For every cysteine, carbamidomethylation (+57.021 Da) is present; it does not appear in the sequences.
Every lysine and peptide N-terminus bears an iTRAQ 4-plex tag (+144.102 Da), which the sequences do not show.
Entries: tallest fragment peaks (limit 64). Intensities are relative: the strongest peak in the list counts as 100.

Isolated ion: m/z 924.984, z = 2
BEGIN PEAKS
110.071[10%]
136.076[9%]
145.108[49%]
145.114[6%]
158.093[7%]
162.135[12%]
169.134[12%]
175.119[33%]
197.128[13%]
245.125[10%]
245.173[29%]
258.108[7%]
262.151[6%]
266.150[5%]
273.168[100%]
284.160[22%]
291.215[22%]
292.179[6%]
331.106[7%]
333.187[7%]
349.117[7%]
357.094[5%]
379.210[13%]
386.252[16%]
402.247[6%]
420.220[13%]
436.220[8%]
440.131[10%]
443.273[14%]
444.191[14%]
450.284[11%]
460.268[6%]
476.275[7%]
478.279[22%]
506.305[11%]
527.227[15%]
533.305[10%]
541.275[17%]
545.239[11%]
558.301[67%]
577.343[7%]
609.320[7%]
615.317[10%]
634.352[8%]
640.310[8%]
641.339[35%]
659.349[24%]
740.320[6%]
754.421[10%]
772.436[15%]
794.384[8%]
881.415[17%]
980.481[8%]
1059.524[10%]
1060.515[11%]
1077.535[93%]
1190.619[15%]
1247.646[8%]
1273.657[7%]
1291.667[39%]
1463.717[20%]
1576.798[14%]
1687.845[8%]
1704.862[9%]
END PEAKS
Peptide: QIGDTLPVSCTISASR
Certainty: 99%
PTMs: only the fixed ones
Chemical formula: C74[13C]3H133N22[15N]O27S
Calculated monoisotopic mass: 1847.9533 Da
Cleavages seen: 15 of 15
Residues the ladder does not order: none
Labelled peaks: 145.11 (tag ion), 158.09 (y1-NH3), 169.13 (PV-CO internal), 175.12 (y1), 197.13 (PV internal), 245.13 (y2-NH3), 245.17 (a1), 262.15 (y2), 266.15 (PVS-H2O internal), 273.17 (b1), 284.16 (PVS internal), 331.11 (SCT-H2O internal), 333.19 (y3), 349.12 (SCT internal), 386.25 (b2), 420.22 (y4), 443.27 (b3), 444.19 (PVSC internal), 533.31 (y5), 541.28 (b4-NH3), 545.24 (PVSCT internal), 558.30 (b4), 634.35 (y6), 641.34 (b5-H2O), 659.35 (b5), 754.42 (b6-H2O), 772.44 (b6), 794.38 (y7), 881.42 (y8), 980.48 (y9), 1059.52 (y10-H2O), 1060.52 (y10-NH3), 1077.54 (y10), 1190.62 (y11), 1273.66 (y12-H2O), 1291.67 (y12), 1463.72 (y14), 1576.80 (y15)

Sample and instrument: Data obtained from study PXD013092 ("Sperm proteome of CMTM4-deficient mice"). The biological material was derived from Mus musculus. Sample conditions: material: sperm; itraq mix: Cmtm4 knockout and wild type. Digestion was done with trypsin. Spectra from Q Exactive.